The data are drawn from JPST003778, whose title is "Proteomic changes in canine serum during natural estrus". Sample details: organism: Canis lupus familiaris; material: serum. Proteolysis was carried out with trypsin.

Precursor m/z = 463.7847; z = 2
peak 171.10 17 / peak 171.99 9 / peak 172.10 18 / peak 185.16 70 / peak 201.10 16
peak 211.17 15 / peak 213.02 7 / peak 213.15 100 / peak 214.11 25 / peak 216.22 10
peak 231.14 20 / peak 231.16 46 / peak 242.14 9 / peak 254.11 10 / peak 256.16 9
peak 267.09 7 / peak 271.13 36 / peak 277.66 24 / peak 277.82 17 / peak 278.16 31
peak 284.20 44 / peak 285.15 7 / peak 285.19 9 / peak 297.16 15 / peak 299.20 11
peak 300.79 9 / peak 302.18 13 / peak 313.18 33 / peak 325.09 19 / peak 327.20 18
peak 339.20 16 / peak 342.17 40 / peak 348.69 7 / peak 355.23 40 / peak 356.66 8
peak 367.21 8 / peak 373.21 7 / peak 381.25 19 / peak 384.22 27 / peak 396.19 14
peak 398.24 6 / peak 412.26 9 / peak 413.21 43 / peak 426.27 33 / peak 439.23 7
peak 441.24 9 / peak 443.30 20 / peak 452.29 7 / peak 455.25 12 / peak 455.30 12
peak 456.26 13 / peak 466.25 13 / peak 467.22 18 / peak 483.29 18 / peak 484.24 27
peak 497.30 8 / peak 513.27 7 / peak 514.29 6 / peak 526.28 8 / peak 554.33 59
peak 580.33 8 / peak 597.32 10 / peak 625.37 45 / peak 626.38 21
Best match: LVAAAQAALV
Probability correct: 90%
Modifications: none | Molecular formula: C42H75N11O12 | Theoretical neutral mass: 925.5597 Da | Error: -5.2 ppm | Share of listed intensity explained: 17% | Backbone bonds with an ion: 5 of 9 | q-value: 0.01 | Order not shown by the fragments: L1-A3, A8-V10
Assignments: 284.20: b(3); 355.23: b(4); 426.27: b(5); 554.33: b(6); 625.37: b(7)